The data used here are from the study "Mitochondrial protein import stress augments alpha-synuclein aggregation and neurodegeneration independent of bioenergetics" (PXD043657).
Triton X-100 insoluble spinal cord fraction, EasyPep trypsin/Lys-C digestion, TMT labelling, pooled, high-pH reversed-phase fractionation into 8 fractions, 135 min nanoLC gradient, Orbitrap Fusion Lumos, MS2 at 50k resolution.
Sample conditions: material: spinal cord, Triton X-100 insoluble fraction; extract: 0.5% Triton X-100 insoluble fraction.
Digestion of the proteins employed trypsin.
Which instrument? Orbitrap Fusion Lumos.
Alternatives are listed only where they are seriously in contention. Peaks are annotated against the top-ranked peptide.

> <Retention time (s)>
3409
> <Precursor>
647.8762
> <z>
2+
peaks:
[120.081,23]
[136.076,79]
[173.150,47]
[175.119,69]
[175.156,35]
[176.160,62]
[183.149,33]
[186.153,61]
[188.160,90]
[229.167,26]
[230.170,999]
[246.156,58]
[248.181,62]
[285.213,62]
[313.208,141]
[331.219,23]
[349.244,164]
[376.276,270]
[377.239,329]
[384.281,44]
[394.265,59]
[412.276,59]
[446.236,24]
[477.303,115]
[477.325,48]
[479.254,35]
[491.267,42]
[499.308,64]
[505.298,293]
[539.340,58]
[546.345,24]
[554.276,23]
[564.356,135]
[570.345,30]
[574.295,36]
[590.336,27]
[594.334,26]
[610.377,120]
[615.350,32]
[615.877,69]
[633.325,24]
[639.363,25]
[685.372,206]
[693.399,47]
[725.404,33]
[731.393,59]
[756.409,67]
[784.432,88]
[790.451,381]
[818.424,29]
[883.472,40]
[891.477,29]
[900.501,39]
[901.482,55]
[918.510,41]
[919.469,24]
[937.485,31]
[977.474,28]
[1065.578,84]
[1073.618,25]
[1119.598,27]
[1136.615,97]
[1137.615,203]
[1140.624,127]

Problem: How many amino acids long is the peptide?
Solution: It contains 7 residues.

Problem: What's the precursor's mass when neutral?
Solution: 1293.738 Da, the result of (m/z minus 1.00728) times 2.

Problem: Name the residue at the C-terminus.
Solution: That is lysine (K).

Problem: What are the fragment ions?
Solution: 120.081 [imm(F)]; 230.170 [cleaved tag]; 349.244 [a1]; 376.276 [y1]; 377.239 [b1]; 477.303 [a2]; 477.325 [y2]; 505.298 [b2]; 546.345 [y3-H2O]; 564.356 [y3]; 639.363 [prec-NH3^2+]; 693.399 [y4]; 731.393 [b4]; 790.451 [y5]; 818.424 [b5]; 891.477 [a6]; 900.501 [y6-H2O]; 901.482 [y6-NH3]; 918.510 [y6]; 919.469 [b6]

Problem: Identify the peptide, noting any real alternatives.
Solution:
1) (+229.16)-FQPESTK(+229.16) (0.99)
Probable co-eluting peptide: (+229.16)-SSSVGSSSSYPISSAGPR, 3+, precursor 648.00. Ions: 175.119 [y1]; 491.267 [b3]; 574.295 [y6]; 590.336 [b4]; 784.432 [y8]